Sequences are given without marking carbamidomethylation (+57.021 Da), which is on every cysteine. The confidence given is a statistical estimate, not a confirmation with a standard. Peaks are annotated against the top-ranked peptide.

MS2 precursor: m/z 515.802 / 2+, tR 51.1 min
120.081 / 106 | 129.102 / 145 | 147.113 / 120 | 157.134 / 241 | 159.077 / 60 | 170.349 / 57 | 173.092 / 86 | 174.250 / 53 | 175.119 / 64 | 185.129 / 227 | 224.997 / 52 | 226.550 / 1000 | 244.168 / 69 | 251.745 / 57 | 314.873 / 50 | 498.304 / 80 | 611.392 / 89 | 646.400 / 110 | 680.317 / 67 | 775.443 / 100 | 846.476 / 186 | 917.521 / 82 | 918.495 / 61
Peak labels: y1 +K 147.113 | y6 646.400 | y7 +E 775.443 | y8 +A 846.476 | y9 +A 917.521 | b2 +LA 185.129 | y1-H2O 129.102 | a2 157.134
Sequences that fit:
1) LAAEGMVVLK - very high, 99%
Intensity explained: 38%
Bonds covered: 5 of 9
Precursor neutral mass: 1029.589 Da
Residues the ladder does not order: G5-L9

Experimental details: Sample organism: Fomitopsis pinicola. Protease for the digest: trypsin. The experiment used Orbitrap Exploris 480 as its mass spectrometer.